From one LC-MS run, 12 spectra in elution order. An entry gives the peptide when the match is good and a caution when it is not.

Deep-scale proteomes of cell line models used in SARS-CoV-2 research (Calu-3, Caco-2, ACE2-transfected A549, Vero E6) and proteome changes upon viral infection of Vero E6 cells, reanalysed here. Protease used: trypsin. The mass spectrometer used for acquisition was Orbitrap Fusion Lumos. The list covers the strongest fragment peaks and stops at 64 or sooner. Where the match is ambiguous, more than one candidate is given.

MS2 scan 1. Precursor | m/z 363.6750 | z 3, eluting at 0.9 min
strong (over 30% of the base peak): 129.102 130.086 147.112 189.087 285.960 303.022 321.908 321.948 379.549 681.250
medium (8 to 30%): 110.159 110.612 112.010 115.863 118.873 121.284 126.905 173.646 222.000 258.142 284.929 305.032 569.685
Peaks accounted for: none made
Candidate peptides: unidentified

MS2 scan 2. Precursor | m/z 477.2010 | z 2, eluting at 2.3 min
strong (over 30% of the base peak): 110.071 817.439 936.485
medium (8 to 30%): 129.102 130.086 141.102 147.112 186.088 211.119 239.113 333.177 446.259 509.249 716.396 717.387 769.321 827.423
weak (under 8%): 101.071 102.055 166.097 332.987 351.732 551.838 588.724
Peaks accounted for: none made
Candidate peptides: none found

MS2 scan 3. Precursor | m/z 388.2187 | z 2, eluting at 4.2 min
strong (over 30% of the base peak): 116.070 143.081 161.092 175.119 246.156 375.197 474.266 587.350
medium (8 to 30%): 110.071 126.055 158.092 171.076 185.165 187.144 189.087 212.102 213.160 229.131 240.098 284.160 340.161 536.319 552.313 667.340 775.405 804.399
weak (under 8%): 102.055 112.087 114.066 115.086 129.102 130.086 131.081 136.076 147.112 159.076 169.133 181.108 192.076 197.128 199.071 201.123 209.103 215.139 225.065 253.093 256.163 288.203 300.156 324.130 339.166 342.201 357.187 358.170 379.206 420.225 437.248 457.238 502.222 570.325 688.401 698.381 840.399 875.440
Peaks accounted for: y1 +R (175.119) | y2 +A (246.156) | y3 +E (375.197) | y4 +V (474.266) | y5 +L (587.350) | y6 +T (688.401) | b2 +ST (189.087) | y1-NH3 (158.092) | y2-NH3 (229.131) | y3-H2O (357.187) | y3-NH3 (358.170) | y4-NH3 (457.238) | y5-NH3 (570.325) | b2-H2O (171.076) | b3-H2O (284.160) | a2 (161.092) | internal LV-CO (185.165) | internal TL-CO (187.144) | internal TL-H2O (197.128) | internal LV (213.160) | internal TL (215.139) | internal VEA (300.156) | internal LVE (342.201) | immonium E (102.055) | immonium R-NH3 (112.087)
Candidate peptides:
1. STLVEAR (0.98)
Calculated monoisotopic mass: 774.4236 Da
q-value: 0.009

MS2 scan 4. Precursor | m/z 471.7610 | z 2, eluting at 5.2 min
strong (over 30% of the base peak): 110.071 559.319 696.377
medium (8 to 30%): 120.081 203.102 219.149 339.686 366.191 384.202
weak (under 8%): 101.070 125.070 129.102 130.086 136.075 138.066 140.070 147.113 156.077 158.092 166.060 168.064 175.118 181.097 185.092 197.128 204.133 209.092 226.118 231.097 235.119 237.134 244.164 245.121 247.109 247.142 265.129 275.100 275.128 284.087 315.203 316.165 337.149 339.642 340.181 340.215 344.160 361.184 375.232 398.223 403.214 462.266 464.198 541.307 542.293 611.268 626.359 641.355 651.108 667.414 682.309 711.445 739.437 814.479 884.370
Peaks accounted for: y1 +R (175.118) | y3 +LS (375.232) | y4 +S (462.266) | y5 +P (559.319) | y6 +H (696.377) | y7^2+ +V (398.223) | b2 +FV (247.142) | b3 +H (384.202) | y1-NH3 (158.092) | y2-NH3 (245.121) | y5-H2O (541.307) | y5-NH3 (542.293) | y6-H2O^2+ (339.686) | y6-NH3^2+ (340.181) | b3-H2O (366.191) | a2 (219.149) | internal PS (185.092) | internal HP (235.119) | internal VH (237.134) | immonium H (110.071) | immonium F (120.081)
Candidate peptides:
1. FVHPSLSR (0.95)
Calculated monoisotopic mass: 941.5083 Da
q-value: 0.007

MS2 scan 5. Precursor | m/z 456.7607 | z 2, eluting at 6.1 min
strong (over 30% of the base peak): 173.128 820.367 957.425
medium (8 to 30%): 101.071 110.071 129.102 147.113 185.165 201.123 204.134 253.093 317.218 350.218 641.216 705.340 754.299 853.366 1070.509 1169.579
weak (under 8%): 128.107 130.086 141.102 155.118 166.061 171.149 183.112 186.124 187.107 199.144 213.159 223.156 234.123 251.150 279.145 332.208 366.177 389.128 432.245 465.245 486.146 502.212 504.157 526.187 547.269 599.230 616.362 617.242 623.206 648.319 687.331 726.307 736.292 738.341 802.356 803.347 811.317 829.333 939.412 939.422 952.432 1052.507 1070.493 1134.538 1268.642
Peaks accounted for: y1 +K (147.113) | y2 +G (204.134) | y3 +L (317.218) | b2 +KG (186.124) | y1-H2O (129.102) | y1-NH3 (130.086) | y2-NH3 (187.107)
Candidate peptides:
1. KGEPPSLGK (0.45)

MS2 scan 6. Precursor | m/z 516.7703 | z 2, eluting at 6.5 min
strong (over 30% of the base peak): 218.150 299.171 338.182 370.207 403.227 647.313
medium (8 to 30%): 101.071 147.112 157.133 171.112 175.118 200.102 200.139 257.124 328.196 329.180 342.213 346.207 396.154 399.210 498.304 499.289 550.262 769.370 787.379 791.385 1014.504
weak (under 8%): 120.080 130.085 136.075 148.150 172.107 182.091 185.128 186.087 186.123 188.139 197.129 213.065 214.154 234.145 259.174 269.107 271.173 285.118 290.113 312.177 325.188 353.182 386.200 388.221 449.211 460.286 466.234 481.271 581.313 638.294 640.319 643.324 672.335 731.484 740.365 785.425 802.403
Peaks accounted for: none made
Candidate peptides: no peptide assigned

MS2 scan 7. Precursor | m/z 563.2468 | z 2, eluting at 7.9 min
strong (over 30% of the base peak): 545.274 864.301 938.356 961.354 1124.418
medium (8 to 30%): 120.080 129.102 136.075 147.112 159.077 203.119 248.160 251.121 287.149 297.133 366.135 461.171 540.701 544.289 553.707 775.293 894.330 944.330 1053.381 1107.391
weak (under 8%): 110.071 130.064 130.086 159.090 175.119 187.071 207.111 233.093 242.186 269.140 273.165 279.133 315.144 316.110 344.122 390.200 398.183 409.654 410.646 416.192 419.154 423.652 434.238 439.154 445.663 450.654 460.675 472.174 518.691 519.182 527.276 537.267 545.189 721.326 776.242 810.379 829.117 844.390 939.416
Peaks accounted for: none made
Candidate peptides: no peptide assigned

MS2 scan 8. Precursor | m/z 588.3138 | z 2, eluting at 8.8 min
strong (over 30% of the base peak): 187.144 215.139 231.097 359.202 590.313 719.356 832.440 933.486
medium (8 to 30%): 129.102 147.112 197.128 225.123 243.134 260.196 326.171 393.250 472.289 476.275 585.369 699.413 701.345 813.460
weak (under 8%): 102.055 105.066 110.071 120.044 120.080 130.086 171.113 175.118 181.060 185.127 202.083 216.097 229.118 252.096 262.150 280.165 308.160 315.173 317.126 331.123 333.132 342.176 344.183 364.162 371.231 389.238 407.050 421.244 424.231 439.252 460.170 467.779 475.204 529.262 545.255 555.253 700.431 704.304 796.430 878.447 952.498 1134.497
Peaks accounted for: y1 +K (147.112) | y2 +L (260.196) | y3 +E (389.238) | y4 +S (476.275) | y5 +N (590.313) | y6 +E (719.356) | y7 +L (832.440) | y8 +T (933.486) | b2 +EL (243.134) | b3 +T (344.183) | y1-H2O (129.102) | y1-NH3 (130.086) | y3-H2O (371.231) | y6-H2O (701.345) | b2-H2O (225.123) | b3-H2O (326.171) | b4-H2O (439.252) | a1 (102.055) | a2 (215.139) | internal NS (202.083) | internal ENS (331.123) | internal ENSE (460.170)
Candidate peptides:
1. ELTLENSELK (0.99)
Calculated monoisotopic mass: 1174.6081 Da
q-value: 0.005

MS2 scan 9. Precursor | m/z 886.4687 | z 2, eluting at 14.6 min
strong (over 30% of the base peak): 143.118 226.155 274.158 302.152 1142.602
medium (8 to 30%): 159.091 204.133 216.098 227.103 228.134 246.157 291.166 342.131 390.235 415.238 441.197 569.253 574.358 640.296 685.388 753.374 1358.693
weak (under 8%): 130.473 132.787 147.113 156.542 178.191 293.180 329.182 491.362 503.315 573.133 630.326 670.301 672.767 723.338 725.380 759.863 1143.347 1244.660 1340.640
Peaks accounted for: none made
Candidate peptides: unknown

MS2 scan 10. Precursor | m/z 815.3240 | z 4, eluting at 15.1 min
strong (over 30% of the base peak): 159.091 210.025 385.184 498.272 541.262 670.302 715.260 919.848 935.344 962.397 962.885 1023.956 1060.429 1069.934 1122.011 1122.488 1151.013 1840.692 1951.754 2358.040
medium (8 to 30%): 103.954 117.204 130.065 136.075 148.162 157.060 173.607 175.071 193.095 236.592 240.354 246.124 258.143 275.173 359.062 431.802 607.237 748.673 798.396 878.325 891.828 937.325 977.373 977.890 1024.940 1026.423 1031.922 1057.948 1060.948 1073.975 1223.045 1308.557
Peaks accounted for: none made
Candidate peptides: not identified

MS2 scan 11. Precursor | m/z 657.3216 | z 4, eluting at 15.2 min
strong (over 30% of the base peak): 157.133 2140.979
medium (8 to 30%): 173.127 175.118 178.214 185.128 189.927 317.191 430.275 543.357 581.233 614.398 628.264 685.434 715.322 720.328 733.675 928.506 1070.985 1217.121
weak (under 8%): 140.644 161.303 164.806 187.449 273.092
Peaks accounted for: none made
Candidate peptides: no reliable match

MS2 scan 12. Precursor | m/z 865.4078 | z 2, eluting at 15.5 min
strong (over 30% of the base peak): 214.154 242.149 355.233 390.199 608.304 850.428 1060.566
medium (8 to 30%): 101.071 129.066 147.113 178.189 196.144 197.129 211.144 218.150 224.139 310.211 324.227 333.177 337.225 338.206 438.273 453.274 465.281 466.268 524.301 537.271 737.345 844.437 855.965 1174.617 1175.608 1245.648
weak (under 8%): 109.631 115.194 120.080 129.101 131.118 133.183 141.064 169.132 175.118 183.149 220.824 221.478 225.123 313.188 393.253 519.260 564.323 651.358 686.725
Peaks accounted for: none made
Candidate peptides: none found